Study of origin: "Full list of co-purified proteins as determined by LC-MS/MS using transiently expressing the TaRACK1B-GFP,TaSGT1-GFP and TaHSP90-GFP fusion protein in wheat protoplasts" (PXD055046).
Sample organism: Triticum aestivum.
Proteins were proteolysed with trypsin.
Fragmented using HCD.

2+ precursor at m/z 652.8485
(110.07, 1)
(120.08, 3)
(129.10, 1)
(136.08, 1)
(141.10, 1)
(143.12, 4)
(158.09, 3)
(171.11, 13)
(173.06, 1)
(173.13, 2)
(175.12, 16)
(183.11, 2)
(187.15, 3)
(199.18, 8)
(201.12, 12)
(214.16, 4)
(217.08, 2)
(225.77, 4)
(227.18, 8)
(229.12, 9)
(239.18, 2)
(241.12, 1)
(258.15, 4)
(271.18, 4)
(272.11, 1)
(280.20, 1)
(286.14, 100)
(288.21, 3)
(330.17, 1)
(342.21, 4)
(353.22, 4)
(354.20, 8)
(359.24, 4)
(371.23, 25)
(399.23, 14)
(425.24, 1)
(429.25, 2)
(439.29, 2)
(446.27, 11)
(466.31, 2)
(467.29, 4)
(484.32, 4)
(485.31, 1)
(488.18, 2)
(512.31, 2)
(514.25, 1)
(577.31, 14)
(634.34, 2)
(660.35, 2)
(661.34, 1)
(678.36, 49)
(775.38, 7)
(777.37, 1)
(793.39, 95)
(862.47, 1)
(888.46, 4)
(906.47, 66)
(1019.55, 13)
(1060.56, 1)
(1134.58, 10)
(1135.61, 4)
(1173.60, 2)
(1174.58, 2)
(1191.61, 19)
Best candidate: LGDLLDTMSALR (0.99)
Modifications: none | Mass error: +1.4 ppm | Explained intensity: 89% | Bond coverage: 11 of 11 | Precursor neutral mass: 1303.682 Da | Order not fixed by the main ion series: none
Ion assignments:
- a2, 143.12
- y1-17, 158.09
- b2, 171.11
- internal-GD, 173.06
- y1, 175.12
- internal-LL-28, 199.18
- internal-DL-28, 201.12
- internal-DT, 217.08
- internal-LL, 227.18
- internal-DL, 229.12
- a3, 258.15
- y2-17, 271.18
- b3, 286.14
- y2, 288.21
- internal-LDT, 330.17
- internal-DLL, 342.21
- y3, 359.24
- a4, 371.23
- b4, 399.23
- y4-17, 429.25
- y4, 446.27
- a5, 484.32
- b5, 512.31
- y5, 577.31
- y6-18, 660.35
- y6-17, 661.34
- y6, 678.36
- y7-18, 775.38
- y7, 793.39
- y8-18, 888.46
- y8, 906.47
- y9, 1019.55
- y10, 1134.58
- y11-18, 1173.60
- y11-17, 1174.58
- y11, 1191.61